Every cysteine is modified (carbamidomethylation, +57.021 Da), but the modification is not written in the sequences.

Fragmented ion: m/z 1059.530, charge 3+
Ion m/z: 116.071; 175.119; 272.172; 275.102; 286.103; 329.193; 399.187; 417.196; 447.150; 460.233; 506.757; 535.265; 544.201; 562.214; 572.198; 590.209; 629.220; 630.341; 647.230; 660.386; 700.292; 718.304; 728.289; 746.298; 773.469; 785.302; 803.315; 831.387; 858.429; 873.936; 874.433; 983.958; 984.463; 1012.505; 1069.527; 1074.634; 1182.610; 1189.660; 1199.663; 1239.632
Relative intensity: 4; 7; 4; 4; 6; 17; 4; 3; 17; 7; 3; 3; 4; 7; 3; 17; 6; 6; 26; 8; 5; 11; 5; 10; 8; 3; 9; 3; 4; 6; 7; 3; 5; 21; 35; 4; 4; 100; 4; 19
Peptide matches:
1. GPPGPPGLGGNFAAQYDGKGVGLGPGPMGLMGPR	high, 90%
PTMs: none; Formula: C141H218N40O40S2; Calculated mass: 3175.5695 Da; Intensity explained: 31%; Backbone bonds with an ion: 10 of 33; Protein: Collagen alpha-2(I) chain (COL1A2, P08123); Species: Homo sapiens; Precursor neutral mass: 3175.568 Da; Stretches of unproven order: G1-V21, P25-G26, P27-M28, G29-L30
Fragment ions: 175.119: y1; 272.172: y2; 329.193: y3; 460.233: y4; 506.757: y10++; 535.265: y11++; 630.341: y6; 858.429: y8; 1012.505: y10; 1069.527: y11; 1182.610: y12; 1239.632: y13

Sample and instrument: Biological source: Homo sapiens. Recorded for this sample: material: prostate tissue, FFPE radical prostatectomy; method: Super-SILAC spike-in standard, Q Exactive; extract: whole cell protein extract, FASP digest, SAX fractionation. These are HCD spectra.